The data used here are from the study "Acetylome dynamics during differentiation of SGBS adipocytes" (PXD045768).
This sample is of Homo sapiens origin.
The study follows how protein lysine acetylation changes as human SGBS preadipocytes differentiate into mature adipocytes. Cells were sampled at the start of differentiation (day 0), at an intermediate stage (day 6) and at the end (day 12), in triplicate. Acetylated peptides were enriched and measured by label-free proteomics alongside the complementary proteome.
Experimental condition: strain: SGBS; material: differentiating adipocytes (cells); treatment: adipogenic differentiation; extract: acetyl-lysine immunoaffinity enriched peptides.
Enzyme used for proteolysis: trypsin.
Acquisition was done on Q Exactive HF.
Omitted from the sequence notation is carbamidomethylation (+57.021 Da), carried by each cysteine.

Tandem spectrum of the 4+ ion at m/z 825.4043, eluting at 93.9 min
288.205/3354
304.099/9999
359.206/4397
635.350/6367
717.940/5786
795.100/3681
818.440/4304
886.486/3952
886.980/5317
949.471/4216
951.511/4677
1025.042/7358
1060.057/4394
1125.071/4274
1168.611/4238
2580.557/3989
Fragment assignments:
  1025.042 y17(2+)
  635.350 y5
  886.980 y15(2+)
  951.511 y16(2+)
  359.206 y3
  818.440 y14(2+)
  1125.071 y19(2+)
  1168.611 y20(2+)
  949.471 y24(3+)
Peptide: LDHSTDFFSEAFEHN[Deamidated]GRPYSLLVYIPSR (likely)